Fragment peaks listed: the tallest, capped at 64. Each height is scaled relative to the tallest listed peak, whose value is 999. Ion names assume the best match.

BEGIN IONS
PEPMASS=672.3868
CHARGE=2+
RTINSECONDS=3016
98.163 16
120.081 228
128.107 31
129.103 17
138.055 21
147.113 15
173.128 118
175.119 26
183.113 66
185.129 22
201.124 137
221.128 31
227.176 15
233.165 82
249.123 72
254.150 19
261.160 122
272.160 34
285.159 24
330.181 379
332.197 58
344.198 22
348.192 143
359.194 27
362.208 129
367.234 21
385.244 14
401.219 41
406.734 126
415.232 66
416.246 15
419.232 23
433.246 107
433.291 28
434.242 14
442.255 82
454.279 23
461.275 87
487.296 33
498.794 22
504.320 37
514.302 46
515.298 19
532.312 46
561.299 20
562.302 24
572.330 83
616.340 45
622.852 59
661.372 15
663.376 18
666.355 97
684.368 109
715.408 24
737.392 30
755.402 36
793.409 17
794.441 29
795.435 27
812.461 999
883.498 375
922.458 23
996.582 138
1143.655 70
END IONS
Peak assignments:
| m/z | ion |
|---|---|
| 147.113 | y1 +K |
| 359.194 | y3 +PD |
| 515.298 | y4 +R |
| 616.340 | y5 +T |
| 715.408 | y6 +V |
| 812.461 | y7 +P |
| 406.734 | y7^2+ |
| 883.498 | y8 +A |
| 442.255 | y8^2+ |
| 996.582 | y9 +L |
| 498.794 | y9^2+ |
| 1143.655 | y10 +F |
| 572.330 | y10^2+ |
| 622.852 | y11^2+ +T |
| 201.124 | b2 +VT |
| 348.192 | b3 +F |
| 461.275 | b4 +L |
| 532.312 | b5 +A |
| 129.103 | y1-H2O |
| 795.435 | y7-NH3 |
| 433.246 | y8-H2O^2+ |
| 183.113 | b2-H2O |
| 330.181 | b3-H2O |
| 514.302 | b5-H2O |
| 173.128 | a2 |
| 504.320 | a5 |
| 663.376 | parent-H2O^2+ |
| 185.129 | internal LA |
| 221.128 | internal TF-CO |
| 233.165 | internal FL-CO |
| 249.123 | internal TF |
| 261.160 | internal FL |
| 332.197 | internal FLA |
| 344.198 | internal TFL-H2O |
| 362.208 | internal TFL |
| 454.279 | internal PVTR |
| 666.355 | internal PVTRPD |
| 120.081 | immonium F |
Best candidate: VTFLAPVTRPDK (confidence 0.99)
Elemental formula: C62H102N16O17 | Calculated mass: 1342.7609 Da | Matched intensity: 85% | Bond coverage: 10 of 11 | Precursor neutral mass: 1342.759 Da

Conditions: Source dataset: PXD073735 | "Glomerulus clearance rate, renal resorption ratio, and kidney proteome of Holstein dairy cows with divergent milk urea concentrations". The sample under study is from Bos taurus. The protease used was trypsin. Which instrument? Q Exactive HF.